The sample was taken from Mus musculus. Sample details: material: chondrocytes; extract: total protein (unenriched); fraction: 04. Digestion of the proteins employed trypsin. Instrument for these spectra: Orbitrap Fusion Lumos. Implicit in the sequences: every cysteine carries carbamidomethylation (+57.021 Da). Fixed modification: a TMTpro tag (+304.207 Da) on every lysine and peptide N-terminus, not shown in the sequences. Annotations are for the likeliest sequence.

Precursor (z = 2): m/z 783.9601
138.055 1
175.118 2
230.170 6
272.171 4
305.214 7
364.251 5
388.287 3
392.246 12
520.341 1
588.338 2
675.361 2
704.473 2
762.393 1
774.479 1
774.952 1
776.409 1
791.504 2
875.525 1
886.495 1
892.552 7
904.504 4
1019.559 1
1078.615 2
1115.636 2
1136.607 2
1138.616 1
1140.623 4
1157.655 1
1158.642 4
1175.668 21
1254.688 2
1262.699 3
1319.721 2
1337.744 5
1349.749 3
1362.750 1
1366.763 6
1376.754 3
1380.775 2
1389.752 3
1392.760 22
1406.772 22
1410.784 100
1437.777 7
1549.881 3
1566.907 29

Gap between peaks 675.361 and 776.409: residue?
Between the peaks lies a gap of 101.048, matching threonine (T), for which the residue mass is 101.048.

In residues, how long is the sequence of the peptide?
A total of 9 residues.

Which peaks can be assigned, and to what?
| m/z | ion |
|---|---|
| 1566.907 | precursor+ |
| 1175.668 | y8+ |
| 392.246 | b1+ |
| 305.214 | cleaved tag |
| 892.552 | y5+ |
| 364.251 | a1+ |
| 1158.642 | y8-NH3+ |
| 272.171 | y2+ |
| 904.504 | internal PGETSK |
| 791.504 | y4+ |
| 704.473 | y3+ |
| 175.118 | y1+ |
| 675.361 | b4+ |
| 588.338 | y8++ |
| 1078.615 | y7+ |
| 774.952 | precursor-H2O++ |
| 875.525 | y5-NH3+ |
| 1157.655 | y8-H2O+ |
| 776.409 | b5+ |
| 774.479 | y4-NH3+ |

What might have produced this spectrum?
SPGETSKPR
Reliability: high

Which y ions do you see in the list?
y1, y2, y3, y4, y5, y7 and y8.

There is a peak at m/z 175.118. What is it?
The m/z 175.118 peak is y1+, meaning the last residue (R), charge 1+.